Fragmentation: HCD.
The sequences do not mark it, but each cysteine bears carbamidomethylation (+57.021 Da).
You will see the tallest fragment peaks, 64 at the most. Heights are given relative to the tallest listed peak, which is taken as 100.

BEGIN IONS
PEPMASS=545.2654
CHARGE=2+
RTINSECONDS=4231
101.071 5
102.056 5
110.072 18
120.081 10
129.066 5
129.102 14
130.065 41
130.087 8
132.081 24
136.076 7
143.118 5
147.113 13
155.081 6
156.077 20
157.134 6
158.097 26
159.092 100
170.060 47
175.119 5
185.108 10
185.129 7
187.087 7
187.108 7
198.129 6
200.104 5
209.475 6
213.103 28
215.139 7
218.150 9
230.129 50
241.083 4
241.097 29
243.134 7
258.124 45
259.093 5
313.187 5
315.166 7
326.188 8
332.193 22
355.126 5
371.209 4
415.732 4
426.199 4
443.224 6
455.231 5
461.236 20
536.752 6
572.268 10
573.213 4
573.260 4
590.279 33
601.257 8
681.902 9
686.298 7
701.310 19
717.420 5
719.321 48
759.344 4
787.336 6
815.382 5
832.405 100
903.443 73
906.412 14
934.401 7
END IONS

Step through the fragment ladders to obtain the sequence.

The precursor sits at m/z 545.2654 with charge 2+, so the neutral mass is 1088.516 Da.

The y ions, taken from the C-terminus, build up from water plus a proton (19.018):
y1 147.113: +128.095 = K
y2 218.150: +71.037 = A
y3 332.193: +114.043 = N
y4 461.236: +129.043 = E
y5 590.279: +129.043 = E
y6 719.321: +129.042 = E
y7 832.405: +113.084 = L/I
y8 903.443: +71.038 = A
Beyond the last y ion, up to the whole peptide (MH+): 186.08 = W

b ions in order from the N-terminus, measured from a proton (1.007):
b2 258.124: +257.117 = a gap, perhaps A + W, or E + Q
b3 371.209: +113.085 = L/I

The matched peptide reads WALEEENAK and has a calculated mass of 1088.514 Da. Caveat: nothing in these steps tells L from I.

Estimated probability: 0.99
What each peak is: 147.113 -> y1+; 218.150 -> y2+; 332.193 -> y3+; 461.236 -> y4+; 590.279 -> y5+; 719.321 -> y6+; 832.405 -> y7+; 903.443 -> y8+; 258.124 -> b2+; 371.209 -> b3+; 129.102 -> y1-H2O+; 130.087 -> y1-NH3+; 315.166 -> y3-NH3+; 443.224 -> y4-H2O+; 572.268 -> y5-H2O+; 701.310 -> y6-H2O+; 815.382 -> y7-NH3+; 230.129 -> a2+; 536.752 -> prec-NH3++; 157.134 -> int AL-CO; 185.129 -> int AL; 215.139 -> int LE-CO; 241.083 -> int EE-H2O; 243.134 -> int LE; 259.093 -> int EE; 102.056 -> E immonium; 159.092 -> W immonium